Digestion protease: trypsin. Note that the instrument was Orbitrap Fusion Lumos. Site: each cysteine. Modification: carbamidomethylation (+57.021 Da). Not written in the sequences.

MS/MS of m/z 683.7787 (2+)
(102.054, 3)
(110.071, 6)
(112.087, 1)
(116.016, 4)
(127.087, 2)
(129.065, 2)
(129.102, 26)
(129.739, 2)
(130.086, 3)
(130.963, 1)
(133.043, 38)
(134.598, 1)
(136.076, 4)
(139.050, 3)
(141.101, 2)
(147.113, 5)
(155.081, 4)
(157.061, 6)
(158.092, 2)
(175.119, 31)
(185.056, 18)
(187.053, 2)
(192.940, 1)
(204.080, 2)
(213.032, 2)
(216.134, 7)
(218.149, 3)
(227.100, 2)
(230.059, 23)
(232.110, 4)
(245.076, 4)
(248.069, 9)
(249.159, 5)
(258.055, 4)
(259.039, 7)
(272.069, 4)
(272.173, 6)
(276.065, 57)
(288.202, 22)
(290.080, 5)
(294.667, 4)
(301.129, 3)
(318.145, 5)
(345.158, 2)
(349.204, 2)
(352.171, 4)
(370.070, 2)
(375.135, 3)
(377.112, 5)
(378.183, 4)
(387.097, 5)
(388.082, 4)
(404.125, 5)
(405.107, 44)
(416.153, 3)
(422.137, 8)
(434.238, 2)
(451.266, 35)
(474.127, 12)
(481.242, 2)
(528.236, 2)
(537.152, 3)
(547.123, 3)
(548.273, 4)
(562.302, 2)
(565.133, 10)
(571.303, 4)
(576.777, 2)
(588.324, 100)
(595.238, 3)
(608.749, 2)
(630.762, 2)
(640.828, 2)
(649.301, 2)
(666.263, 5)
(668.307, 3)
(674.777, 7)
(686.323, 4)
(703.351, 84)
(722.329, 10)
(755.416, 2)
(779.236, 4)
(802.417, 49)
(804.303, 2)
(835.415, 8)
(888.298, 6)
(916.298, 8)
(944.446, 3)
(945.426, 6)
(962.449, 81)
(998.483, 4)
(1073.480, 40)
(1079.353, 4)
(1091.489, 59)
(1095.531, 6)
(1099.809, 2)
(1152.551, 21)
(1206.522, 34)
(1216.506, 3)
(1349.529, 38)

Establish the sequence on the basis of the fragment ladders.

Neutral mass 1365.543 Da (precursor m/z 683.7787, 2+).

y ions: C-terminus first, starting mass water plus a proton (19.018):
y1 175.119: +156.101 = R
y2 288.202: +113.083 = L/I
y3 451.266: +163.064 = Y
y4 588.324: +137.058 = H
y5 703.351: +115.027 = D
y6 802.417: +99.066 = V
y7 962.449: +160.032 = C(+57.02)
y8 1091.489: +129.040 = E
y9 1206.522: +115.033 = D
Final y -> MH+: 160.03 = C(+57.02)

b series from the N-terminal end, starting value H+ (1.007):
b2 276.065: +275.058 = perhaps C(+57.02) + D (order unknown)
b3 405.107: +129.042 = E
b4 565.133: +160.026 = C(+57.02)
b6 779.236: +214.103 = perhaps D + V (order unknown)
b7 916.298: +137.062 = H
b8 1079.353: +163.055 = Y
From the last b ion up to MH+ less water: 269.19 = perhaps L/I + R (order unknown)

It matches CDECVDHYLR, which is 1365.544 Da by calculation. The masses do not tell L from I, so that choice is not read from the ladders.

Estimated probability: 0.99
Marked peaks: y1+ at 175.119, y2+ at 288.202, y3+ at 451.266, y4+ at 588.324, y5+ at 703.351, y6+ at 802.417, y7+ at 962.449, y8+ at 1091.489, y9+ at 1206.522, b2+ at 276.065, b3+ at 405.107, b4+ at 565.133, b6+ at 779.236, b7+ at 916.298, b8+ at 1079.353, y1-NH3+ at 158.092, y3-NH3+ at 434.238, y4-NH3+ at 571.303, y5-NH3+ at 686.323, y7-H2O+ at 944.446, y7-NH3+ at 945.426, y8-H2O+ at 1073.480, b2-H2O+ at 258.055, b3-H2O+ at 387.097, b4-H2O+ at 547.123, a1+ at 133.043, a2+ at 248.069, a3+ at 377.112, a7+ at 888.298, prec-H2O++ at 674.777, DE internal at 245.076, EC-H2O internal at 272.069, EC internal at 290.080, HY internal at 301.129, CVD internal at 375.135, DHY internal at 416.153, immonium E at 102.054, immonium H at 110.071, immonium R-NH3 at 112.087, immonium Y at 136.076